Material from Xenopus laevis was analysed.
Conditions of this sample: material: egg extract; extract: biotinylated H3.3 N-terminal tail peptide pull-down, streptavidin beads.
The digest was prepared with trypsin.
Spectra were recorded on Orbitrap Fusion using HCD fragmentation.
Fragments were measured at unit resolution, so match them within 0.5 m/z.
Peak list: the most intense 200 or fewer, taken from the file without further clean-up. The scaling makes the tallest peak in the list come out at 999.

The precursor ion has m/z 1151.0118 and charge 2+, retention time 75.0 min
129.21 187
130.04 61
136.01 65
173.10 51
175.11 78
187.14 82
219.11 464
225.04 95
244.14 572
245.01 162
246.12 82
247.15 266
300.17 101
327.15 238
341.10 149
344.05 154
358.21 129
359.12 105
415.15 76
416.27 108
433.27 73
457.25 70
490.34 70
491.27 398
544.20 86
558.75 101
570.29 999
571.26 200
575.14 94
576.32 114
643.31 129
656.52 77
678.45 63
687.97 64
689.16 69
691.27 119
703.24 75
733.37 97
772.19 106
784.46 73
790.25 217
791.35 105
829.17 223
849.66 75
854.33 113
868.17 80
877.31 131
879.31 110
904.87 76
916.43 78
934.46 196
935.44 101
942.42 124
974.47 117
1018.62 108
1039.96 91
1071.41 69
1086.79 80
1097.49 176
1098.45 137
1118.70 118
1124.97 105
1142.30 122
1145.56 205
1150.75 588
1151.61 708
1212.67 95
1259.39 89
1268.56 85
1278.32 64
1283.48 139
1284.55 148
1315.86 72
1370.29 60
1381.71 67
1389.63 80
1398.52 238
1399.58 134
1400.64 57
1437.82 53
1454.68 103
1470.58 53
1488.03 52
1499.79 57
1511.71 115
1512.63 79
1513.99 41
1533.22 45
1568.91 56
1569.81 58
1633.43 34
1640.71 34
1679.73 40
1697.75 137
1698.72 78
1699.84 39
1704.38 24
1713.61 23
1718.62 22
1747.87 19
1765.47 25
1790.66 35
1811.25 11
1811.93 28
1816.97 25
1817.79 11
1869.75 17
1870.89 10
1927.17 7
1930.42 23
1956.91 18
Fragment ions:
244.14	y2 +PK
570.29	y5 +PND
733.37	y6 +Y
877.31	y8 +SG
934.46	y9 +G
1097.49	y10 +Y
1212.67	y11 +D
1283.48	y12 +A
1398.52	y13 +D
1640.71	y15 +EL
1697.75	y16 +G
247.15	b2 +FV
491.27	b4 +ED
341.10	y3-18
916.43	y9-18
1679.73	y16-18
358.21	b3-18
643.31	b6-18
1071.41	b10-18
1713.61	b16-18
219.11	a2
576.32	a5
790.25	b7 or y7
1511.71	y14 or b14
1142.30	precursor-18(2+)
136.01	imm(Y)
571.26	y5 iso1
935.44	y9 iso1
1098.45	y10 iso1
1399.58	y13 iso1
1698.72	y16 iso1
Peptide call: FVEDLGELDADYGSGYPNDPK
Confidence: confident, 99%
Not ruled out: none
Elemental formula: C102H145N23O38
Theoretical neutral mass: 2300.0121 Da
Error: -1.3 ppm
Share of listed intensity explained: 44%
Bonds covered: 13 of 20
Order not fixed by the main ion series: F1-V2, E3-D4, E7-L8, S14-G15, P17-D19, P20-K21